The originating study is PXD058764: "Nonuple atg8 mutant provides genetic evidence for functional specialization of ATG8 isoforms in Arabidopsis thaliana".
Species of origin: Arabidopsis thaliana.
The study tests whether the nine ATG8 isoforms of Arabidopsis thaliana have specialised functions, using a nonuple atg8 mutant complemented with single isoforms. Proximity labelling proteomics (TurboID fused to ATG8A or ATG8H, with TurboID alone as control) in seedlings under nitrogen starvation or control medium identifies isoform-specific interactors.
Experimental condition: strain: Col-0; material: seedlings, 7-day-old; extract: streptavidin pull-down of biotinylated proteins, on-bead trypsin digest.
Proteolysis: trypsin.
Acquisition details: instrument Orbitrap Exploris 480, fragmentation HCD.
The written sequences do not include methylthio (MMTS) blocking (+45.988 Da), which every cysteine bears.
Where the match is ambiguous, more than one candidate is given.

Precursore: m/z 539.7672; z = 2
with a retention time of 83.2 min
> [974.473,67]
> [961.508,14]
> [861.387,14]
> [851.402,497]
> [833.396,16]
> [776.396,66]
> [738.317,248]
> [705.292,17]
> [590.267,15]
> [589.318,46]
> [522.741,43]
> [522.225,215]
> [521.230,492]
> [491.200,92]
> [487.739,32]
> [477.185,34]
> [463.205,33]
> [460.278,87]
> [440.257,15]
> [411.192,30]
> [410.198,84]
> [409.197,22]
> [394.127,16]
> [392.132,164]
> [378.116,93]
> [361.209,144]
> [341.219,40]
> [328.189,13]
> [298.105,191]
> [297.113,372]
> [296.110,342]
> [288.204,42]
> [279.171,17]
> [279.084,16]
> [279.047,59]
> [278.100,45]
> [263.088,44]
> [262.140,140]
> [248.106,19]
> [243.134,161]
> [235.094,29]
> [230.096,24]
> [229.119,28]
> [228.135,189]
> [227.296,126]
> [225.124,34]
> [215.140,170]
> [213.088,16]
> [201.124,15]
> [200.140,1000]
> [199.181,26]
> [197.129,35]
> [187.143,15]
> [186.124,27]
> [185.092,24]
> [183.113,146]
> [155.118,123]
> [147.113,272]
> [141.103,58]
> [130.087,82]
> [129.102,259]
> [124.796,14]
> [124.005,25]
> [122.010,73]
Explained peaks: 147.113 is y1 +K, 262.140 is y2 +D, 361.209 is y3 +V, 460.278 is y4 +V, 589.318 is y5 +E, 738.317 is y6 +C, 851.402 is y7 +L, 228.135 is b2 +NI, 341.219 is b3 +L, 129.102 is y1-18, 130.087 is y1-17, 833.396 is y7-18, 200.140 is a2, 328.189 is int EVV, 378.116 is int CEV, 392.132 is int LCE, 477.185 is int CEVV, 491.200 is int LCEV
What it could be:
1) NILCEVVDK 0.99
Mods: only the fixed ones; Formula: C45H79N11O15S2; Theoretical neutral mass: 1077.5199 Da; Error: -0.0 ppm; Order not fixed by the main ion series: N1-I2